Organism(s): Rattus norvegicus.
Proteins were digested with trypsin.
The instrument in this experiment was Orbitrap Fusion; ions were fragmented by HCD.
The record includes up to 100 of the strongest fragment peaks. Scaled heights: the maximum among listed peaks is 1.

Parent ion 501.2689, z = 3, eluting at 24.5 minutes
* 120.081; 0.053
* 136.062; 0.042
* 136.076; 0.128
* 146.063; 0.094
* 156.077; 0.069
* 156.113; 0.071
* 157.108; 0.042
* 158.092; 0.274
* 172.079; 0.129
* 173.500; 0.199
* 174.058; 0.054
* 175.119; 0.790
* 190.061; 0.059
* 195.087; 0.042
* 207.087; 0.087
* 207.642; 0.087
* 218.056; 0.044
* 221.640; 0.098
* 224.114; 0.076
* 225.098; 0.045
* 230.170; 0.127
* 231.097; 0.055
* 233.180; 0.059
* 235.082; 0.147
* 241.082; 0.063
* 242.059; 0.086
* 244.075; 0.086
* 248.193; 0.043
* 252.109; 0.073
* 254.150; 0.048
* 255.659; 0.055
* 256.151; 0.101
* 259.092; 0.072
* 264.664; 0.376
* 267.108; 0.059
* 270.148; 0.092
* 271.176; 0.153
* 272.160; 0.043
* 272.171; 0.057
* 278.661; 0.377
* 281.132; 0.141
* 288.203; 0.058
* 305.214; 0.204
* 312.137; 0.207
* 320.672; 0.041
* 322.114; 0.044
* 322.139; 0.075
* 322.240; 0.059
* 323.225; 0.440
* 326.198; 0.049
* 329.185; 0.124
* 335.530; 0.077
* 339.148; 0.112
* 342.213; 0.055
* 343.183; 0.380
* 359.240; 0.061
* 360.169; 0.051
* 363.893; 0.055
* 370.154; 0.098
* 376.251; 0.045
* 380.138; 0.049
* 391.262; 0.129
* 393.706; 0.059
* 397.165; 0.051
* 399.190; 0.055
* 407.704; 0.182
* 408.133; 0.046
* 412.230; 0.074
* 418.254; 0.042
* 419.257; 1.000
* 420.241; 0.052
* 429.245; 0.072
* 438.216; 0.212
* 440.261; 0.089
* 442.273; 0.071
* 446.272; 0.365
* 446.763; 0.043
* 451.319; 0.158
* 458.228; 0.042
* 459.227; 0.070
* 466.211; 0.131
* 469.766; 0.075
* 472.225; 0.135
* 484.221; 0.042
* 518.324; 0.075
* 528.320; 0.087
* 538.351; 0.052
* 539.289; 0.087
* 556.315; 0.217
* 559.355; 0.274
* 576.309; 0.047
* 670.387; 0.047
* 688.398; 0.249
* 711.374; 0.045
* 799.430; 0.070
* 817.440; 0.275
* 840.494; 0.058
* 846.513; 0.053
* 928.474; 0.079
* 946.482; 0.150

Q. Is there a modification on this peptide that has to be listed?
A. Affirmative: a TMTpro tag on the N-terminus.

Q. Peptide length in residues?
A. Length: 10 residues.

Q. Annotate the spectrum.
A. 157.108 y1-H2O | 158.092 y1-NH3 | 175.119 y1 | 231.097 internal EE-CO | 241.082 internal EE-H2O | 254.150 internal ISA-H2O | 259.092 internal EE | 267.108 internal HE | 270.148 b2-NH3 2+ | 271.176 y2-NH3 | 272.160 internal ISA | 278.661 b2 2+ | 288.203 y2 | 305.214 tag ion | 342.213 y3-NH3 | 343.183 b3 2+ | 359.240 y3 | 391.262 a1 | 399.190 b4-NH3 2+ | 407.704 b4 2+ | 419.257 b1 | 429.245 y4-NH3 | 446.272 y4 | 472.225 b5 2+ | 528.320 a2 | 539.289 b2-NH3 | 556.315 b2 | 559.355 y5 | 670.387 y6-H2O | 688.398 y6 | 799.430 y7-H2O | 817.440 y7 | 928.474 y8-H2O | 946.482 y8

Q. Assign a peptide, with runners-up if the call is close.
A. (tmtpro)-NHEEEISALR (very high)

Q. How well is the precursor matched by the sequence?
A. The calculated m/z equals 501.2692; accordingly, the error equals -0.6 ppm.

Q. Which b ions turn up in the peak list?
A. b1, b2, b3, b4 and b5.

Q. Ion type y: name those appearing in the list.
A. y1, y2, y3, y4, y5, y6, y7 and y8.